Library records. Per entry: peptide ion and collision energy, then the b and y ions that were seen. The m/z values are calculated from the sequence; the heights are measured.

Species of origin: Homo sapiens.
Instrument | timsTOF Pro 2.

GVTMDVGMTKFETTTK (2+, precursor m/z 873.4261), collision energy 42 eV
258.145 95 b3
349.208 97 y3
389.185 77 b4
450.256 74 y4
504.212 85 b5
603.281 32 b6
660.302 57 b7
726.367 80 y6
791.343 59 b8
854.462 78 y7
955.509 34 y8
1086.550 62 y9
1143.571 69 y10
1167.554 82 b11
1242.640 100 y11
1296.596 31 b12
1357.667 62 y12
1488.707 19 y13
1599.739 62 b15

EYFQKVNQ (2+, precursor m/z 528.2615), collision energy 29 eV
261.119 15 y2
293.113 19 b2
360.188 33 y3
440.182 8 b3
488.283 33 y4
568.240 15 b4
616.341 69 y5
696.335 22 b5
763.410 100 y6
795.404 18 b6
909.446 25 b7
926.473 9 y7

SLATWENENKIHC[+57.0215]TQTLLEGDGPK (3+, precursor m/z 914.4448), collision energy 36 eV
473.235 69 y5
559.287 26 b5
602.278 100 y6
659.819 92 y12²⁺
688.330 13 b6
712.352 94 b12²⁺
715.362 14 y7
728.348 53 y13²⁺
792.367 92 b13²⁺
802.373 100 b7
828.446 66 y8
842.891 61 b14²⁺
905.959 91 y16²⁺
906.920 95 b15²⁺
929.494 48 y9
931.416 32 b8
970.481 29 y17²⁺
1027.502 73 y18²⁺
1092.024 69 y19²⁺
1173.553 79 b10
1185.063 75 y20²⁺
1221.074 60 b21²⁺
1235.587 86 y21²⁺
1271.106 87 y22²⁺
1286.638 32 b11
1318.631 58 y12
1455.690 38 y13

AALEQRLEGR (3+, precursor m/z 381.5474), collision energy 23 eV
232.140 22 y2
315.688 35 y5²⁺
361.183 4 y3
379.717 36 y6²⁺
444.238 68 y7²⁺
456.251 10 b8²⁺
474.267 28 y4
500.780 87 y8²⁺
536.299 100 y9²⁺
630.368 10 y5

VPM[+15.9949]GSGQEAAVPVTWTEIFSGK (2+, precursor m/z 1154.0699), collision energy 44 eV
344.164 25 b3
488.217 100 b5
551.319 79 y5
680.361 14 y6
781.409 64 y7
802.340 33 b8
873.377 89 b9
944.414 29 b10
1043.483 47 b11
1068.536 51 y9
1239.604 11 b13
1264.657 56 y11

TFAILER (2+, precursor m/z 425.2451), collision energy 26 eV
249.123 18 b2
304.162 18 y2
320.160 27 b3
417.246 9 y3
530.330 28 y4
601.367 100 y5
748.435 17 y6

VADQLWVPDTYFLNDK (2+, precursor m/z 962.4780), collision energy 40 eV
376.183 35 y3
414.198 33 b4
489.267 41 y4
527.282 44 b5
636.335 26 y5
713.362 78 b6
812.430 90 b7
900.446 43 y7
1112.526 100 y9
1125.557 7 b10
1211.594 15 y10
1397.674 15 y11
1435.689 18 b12

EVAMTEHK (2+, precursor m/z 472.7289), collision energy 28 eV
229.118 11 b2
284.172 8 y2
300.155 6 b3
413.214 14 y3
431.196 3 b4
514.262 46 y4
532.244 2 b5
645.302 37 y5
661.286 1 b6
716.340 100 y6
798.345 2 b7
815.408 4 y7

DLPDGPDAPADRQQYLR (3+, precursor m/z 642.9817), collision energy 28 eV
573.804 57 y9²⁺
609.323 62 y10²⁺
715.363 20 y12²⁺
743.873 42 y13²⁺
801.387 82 y14²⁺
849.913 100 y15²⁺

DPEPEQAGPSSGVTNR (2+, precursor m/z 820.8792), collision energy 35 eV
342.130 28 b3
390.210 52 y3
439.182 58 b4
489.278 24 y4
546.299 61 y5
568.225 47 b5
696.284 35 b6
767.321 43 b7
817.416 20 y8
824.342 20 b8
874.438 100 y9
945.475 71 y10
1073.533 30 y11
1095.459 42 b11
1202.576 27 y12
1299.629 20 y13

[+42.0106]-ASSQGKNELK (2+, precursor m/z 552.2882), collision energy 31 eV
260.197 100 y2
288.119 33 b3
389.239 29 y3
416.178 31 b4
473.199 34 b5
503.282 15 y4
601.294 62 b6
631.377 44 y5
688.399 98 y6
715.337 54 b7
816.457 7 y7
844.380 88 b8
903.489 42 y8
957.464 27 b9
990.521 37 y9

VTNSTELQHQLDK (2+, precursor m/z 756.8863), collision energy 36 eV
262.140 53 y2
375.224 82 y3
503.246 10 b5
503.282 70 y4
632.289 52 b6
640.341 68 y5
745.373 46 b7
768.400 23 y6
881.484 43 y7
1010.490 44 b9
1010.527 100 y8
1111.574 48 y9
1138.549 50 b10
1198.606 46 y10
1251.633 40 b11
1312.649 45 y11